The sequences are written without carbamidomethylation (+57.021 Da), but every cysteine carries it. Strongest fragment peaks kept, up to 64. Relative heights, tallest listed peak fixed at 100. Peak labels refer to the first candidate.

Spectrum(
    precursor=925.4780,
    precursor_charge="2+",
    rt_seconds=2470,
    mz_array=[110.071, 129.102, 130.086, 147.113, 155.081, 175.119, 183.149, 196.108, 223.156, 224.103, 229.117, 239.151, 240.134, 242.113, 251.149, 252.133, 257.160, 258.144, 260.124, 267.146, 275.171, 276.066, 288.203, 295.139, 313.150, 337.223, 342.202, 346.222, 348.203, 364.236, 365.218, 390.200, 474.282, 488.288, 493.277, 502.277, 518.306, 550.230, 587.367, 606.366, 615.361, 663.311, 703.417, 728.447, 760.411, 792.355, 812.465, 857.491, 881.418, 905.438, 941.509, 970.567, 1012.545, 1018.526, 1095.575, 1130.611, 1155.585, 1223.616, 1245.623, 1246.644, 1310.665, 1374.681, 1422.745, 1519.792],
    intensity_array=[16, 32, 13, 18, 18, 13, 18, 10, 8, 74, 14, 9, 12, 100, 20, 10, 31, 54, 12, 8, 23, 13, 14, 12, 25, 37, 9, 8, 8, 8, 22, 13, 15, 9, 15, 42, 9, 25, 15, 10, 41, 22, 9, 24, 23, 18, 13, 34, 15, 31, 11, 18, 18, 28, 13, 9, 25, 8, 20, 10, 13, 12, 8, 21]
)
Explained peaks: 147.113 (y1 +K), 275.171 (y2 +Q), 390.200 (y3 +D), 550.230 (y4 +C), 663.311 (y5 +L), 792.355 (y6 +E), 905.438 (y7 +L), 1018.526 (y8 +L), 1155.585 (y9 +H), 1422.745 (y12 +GPI), 1519.792 (y13 +P), 760.411 (y13^2), 260.124 (b3 +GTT), 129.102 (y1-H2O), 130.086 (y1-NH3), 257.160 (y2-H2O), 258.144 (y2-NH3), 242.113 (b3-H2O), 313.150 (b4-H2O), 252.133 (int PGP), 348.203 (int PIH), 364.236 (int IHL), 365.218 (int PGPI), 493.277 (int HLLE), 502.277 (int PGPIH), 615.361 (int PGPIHL), 703.417 (int PIHLLE), 110.071 (imm. H)
Call: GTTAPGPIHLLELCDQK (99%)
PTMs: only the fixed ones
Chemical formula: C80H132N22O26S
Theoretical neutral mass: 1848.9404 Da
Error: +0.6 ppm
Explained intensity: 55%
Precursor neutral mass: 1848.941 Da
Residues whose order the peaks leave open: G1-T3, G6-I8

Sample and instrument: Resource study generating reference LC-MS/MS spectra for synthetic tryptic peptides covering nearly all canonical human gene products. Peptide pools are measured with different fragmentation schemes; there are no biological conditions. Recorded for this sample: run type: standard. The peptide ions were fragmented by HCD. Material: synthetic peptides.